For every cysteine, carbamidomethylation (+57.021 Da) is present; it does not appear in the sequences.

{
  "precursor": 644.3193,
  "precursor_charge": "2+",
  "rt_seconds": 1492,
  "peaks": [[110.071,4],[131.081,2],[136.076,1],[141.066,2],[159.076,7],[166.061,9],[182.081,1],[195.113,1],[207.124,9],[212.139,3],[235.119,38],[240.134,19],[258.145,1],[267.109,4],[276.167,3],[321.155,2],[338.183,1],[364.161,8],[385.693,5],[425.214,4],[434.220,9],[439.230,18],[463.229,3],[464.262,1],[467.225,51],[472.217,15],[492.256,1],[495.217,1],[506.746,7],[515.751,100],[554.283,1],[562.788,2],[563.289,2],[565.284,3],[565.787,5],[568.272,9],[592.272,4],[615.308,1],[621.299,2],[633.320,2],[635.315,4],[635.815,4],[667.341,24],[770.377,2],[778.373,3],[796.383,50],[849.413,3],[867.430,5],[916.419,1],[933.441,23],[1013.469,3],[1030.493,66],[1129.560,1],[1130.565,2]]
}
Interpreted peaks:
182.08,y1
338.18,y2
439.23,y3
568.27,y4
667.34,y5
796.38,y6
933.44,y7
467.23,y7^2
1030.49,y8
515.75,y8^2
1129.56,y9
565.28,y9^2
159.08,b2
258.15,b3
492.26,b5
621.30,b6
849.41,b8
321.16,y2-17
778.37,y6-18
916.42,y7-17
1013.47,y8-17
506.75,y8-18^2
141.07,b2-18
240.13,b3-18
131.08,a2
464.26,a5
635.32,precursor-18^2
207.12,int. PH-28
235.12,int. PH
267.11,int. HE
364.16,int. PHE
463.23,int. VPHE
495.22,int. HEVE
592.27,int. PHEVE
110.07,imm H
136.08,imm Y
635.82,precursor-18^2 13C
1130.57,y9 13C
Peptide candidates:
- GTVPHEVETRY - very strong, 99%
Monoisotopic mass: 1286.6255 Da
Explained intensity: 87%
Cleavages seen: 9 of 10
Source protein: Small ribosomal subunit protein uS5 (rpsE, A0A1P8JJQ5)
Taxon: Prevotella intermedia
Precursor neutral mass: 1286.624 Da
Termini: one end was not made by the enzyme
Stretches of unproven order: G1-T2

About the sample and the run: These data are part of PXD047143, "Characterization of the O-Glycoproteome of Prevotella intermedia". The sample was obtained from Prevotella intermedia ATCC 25611 = DSM 20706. Sample details: strain: ATCC 25611. enzyme=trypsin. These spectra were measured on Orbitrap Fusion Lumos.